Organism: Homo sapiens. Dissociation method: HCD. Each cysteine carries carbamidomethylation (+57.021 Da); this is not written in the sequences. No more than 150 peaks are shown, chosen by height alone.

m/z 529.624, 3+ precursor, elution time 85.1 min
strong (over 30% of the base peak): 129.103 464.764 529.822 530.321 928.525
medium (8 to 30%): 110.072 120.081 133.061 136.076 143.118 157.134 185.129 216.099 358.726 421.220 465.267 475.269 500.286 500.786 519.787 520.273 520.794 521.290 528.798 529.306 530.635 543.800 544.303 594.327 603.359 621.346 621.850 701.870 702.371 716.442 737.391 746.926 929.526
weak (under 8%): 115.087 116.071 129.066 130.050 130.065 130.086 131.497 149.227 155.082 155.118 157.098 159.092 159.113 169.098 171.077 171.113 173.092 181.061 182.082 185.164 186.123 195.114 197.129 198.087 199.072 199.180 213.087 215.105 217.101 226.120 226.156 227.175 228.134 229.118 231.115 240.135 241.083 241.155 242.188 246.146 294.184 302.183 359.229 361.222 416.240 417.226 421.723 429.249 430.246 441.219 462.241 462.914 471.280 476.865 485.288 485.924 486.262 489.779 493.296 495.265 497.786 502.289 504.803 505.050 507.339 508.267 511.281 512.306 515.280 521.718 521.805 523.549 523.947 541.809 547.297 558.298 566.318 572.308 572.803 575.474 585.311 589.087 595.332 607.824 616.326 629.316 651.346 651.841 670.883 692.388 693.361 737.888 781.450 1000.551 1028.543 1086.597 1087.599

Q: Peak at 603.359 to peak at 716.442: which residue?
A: The difference is 113.083, which corresponds to leucine or isoleucine (L/I), residue mass 113.084.

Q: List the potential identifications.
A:
- LATNTSAPDLKNVRS [99%]

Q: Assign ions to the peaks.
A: 928.525 is y(8), 464.764 is y(8)²⁺, 157.134 is a(2), 701.870 is y(13)²⁺, 594.327 is y(11)²⁺, 185.129 is b(2), 475.269 is y(4), 358.726 is y(6)²⁺, 465.267 is y(8)²⁺ iso1, 543.800 is y(10)²⁺, 929.526 is y(8) iso1, 500.286 is y(9)²⁺, 702.371 is y(13)²⁺ iso1, 544.303 is y(10)²⁺ iso1, 716.442 is y(6), 603.359 is y(5), 737.391 is y(14)²⁺, 500.786 is y(9)²⁺ iso1, 651.346 is y(12)²⁺, 651.841 is y(12)²⁺ iso1, 693.361 is y(13)-NH3²⁺, 1086.597 is y(10), 737.888 is y(14)²⁺ iso1, 1087.599 is y(10) iso1, 523.947 is p-NH3³⁺, 359.229 is y(6)²⁺ iso1, 585.311 is y(11)-H2O²⁺, 361.222 is y(3), 302.183 is y(5)²⁺, 416.240 is y(7)²⁺